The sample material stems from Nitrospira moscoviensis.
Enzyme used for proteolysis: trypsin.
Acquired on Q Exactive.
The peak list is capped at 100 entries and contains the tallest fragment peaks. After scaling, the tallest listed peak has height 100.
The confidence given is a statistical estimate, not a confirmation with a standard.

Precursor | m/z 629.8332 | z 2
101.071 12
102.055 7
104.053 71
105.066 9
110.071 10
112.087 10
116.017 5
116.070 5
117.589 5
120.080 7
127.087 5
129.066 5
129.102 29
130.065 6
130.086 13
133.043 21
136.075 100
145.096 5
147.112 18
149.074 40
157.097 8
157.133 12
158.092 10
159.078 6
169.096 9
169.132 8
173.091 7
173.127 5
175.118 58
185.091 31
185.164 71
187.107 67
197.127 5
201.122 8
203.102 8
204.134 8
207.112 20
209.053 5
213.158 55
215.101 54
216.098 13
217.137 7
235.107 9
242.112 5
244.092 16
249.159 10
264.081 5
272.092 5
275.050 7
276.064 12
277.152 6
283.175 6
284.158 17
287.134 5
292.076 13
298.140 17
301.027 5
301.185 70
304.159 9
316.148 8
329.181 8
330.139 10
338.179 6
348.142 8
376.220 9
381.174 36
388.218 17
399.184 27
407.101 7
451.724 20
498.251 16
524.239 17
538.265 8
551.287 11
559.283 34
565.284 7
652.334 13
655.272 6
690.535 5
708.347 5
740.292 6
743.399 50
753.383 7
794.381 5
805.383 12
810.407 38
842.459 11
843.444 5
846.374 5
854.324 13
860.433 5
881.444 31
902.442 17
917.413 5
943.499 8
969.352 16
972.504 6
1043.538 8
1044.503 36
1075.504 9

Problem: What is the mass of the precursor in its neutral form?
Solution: 1257.652 Da [(m/z − 1.00728) × 2].

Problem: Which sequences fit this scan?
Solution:
* DVTTVIAGNSPGK	0.99

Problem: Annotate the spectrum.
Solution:
129.102 y1-H2O
130.086 y1-NH3
147.112 y1
187.107 a2
204.134 y2
215.101 b2
242.112 int SPG
283.175 y3-H2O
284.158 y3-NH3
298.140 b3-H2O
301.185 y3
316.148 b3
330.139 int AGNS
388.218 y4
399.184 b4-H2O
498.251 b5-H2O
559.283 y6
743.399 y8
842.459 y9

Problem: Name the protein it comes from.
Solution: Putative 3-oxoacyl-(Acyl-carrier-protein) reductase (NITMOv2_4239, A0A0K2GI21), residues 30 to 42.

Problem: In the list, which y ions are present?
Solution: y1, y2, y3, y4, y6, y8 and y9.

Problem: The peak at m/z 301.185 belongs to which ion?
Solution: The ion observed at m/z 301.185 is y3. It represents the last 3 residues (PGK), charge 1+.